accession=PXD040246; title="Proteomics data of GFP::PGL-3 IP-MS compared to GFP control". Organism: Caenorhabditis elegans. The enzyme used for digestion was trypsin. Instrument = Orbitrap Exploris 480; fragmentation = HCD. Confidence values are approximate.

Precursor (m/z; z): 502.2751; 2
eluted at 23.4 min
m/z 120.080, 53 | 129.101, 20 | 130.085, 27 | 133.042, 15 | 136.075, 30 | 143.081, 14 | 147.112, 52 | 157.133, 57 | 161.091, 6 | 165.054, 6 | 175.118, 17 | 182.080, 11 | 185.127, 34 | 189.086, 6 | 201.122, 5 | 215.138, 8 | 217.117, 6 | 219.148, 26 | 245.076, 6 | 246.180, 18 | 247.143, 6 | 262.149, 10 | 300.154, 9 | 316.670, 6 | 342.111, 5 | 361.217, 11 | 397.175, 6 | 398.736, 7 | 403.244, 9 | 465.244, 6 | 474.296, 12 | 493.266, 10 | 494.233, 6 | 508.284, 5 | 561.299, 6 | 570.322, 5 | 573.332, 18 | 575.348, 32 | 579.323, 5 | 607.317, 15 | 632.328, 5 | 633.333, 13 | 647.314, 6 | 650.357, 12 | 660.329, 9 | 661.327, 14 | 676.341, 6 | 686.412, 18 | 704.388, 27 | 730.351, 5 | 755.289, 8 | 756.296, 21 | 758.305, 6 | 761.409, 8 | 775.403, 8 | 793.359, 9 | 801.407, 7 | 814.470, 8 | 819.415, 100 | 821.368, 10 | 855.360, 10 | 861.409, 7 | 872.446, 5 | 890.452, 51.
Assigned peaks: a2 at 157.133, y1 at 175.118, b2 at 185.127, y2 at 262.149, b3 at 300.154, y3 at 361.217, y4 at 474.296, p-H2O++ at 493.266, y5 at 575.348, y6 at 704.388, y7-H2O at 801.407, y7 at 819.415, y8-H2O at 872.446, y8 at 890.452
Interpretation: LADETLVSR - 99%
Monoisotopic mass: 1002.5346 Da
Error: +1.1 ppm
Intensity explained: 39%
Bond coverage: 8 of 8
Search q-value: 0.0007